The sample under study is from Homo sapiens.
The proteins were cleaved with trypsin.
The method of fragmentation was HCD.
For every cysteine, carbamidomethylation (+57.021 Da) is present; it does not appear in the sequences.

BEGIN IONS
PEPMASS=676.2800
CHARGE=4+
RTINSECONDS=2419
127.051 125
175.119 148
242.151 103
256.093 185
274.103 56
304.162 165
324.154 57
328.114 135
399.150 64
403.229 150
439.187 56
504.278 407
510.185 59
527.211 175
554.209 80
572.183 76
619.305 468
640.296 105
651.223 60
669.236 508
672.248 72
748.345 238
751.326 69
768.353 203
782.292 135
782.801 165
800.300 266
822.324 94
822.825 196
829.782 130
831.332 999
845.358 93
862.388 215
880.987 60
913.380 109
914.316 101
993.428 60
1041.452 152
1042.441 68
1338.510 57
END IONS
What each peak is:
| m/z | ion |
|---|---|
| 175.119 | y1 |
| 304.162 | y2 |
| 403.229 | y3 |
| 504.278 | y4 |
| 619.305 | y5 |
| 748.345 | y6 |
| 862.388 | y7 |
| 993.428 | y8 |
| 1338.510 | y11 |
| 782.801 | y13++ |
| 831.332 | y14++ |
| 274.103 | b3 |
| 672.248 | b7 |
| 800.300 | b8 |
| 913.380 | b9 |
| 1041.452 | b10 |
| 845.358 | y7-NH3 |
| 822.324 | y14-H2O++ |
| 822.825 | y14-NH3++ |
| 1042.441 | y18-H2O++ |
| 127.051 | b2-H2O |
| 256.093 | b3-H2O |
| 782.292 | b8-H2O |
| 242.151 | internal QL |
| 324.154 | internal PPE |
| 328.114 | internal PDD |
| 399.150 | internal PDDA |
| 527.211 | internal PDDAQ |
| 554.209 | internal PPEDD |
| 572.183 | internal PEDDD |
| 640.296 | internal PDDAQL |
| 669.236 | internal PPEDDD |
Peptide: GSEPDDAQLQPPEDDDMNEDTVER (confident)
Modifications: none | Molecular formula: C107H164N30O50S | Theoretical neutral mass: 2701.0933 Da | Precursor mass error: -0.9 ppm | Bond coverage: 15 of 23 | Species: Homo sapiens | Order taken from the database: G1-E3, P4-A7, P12-E13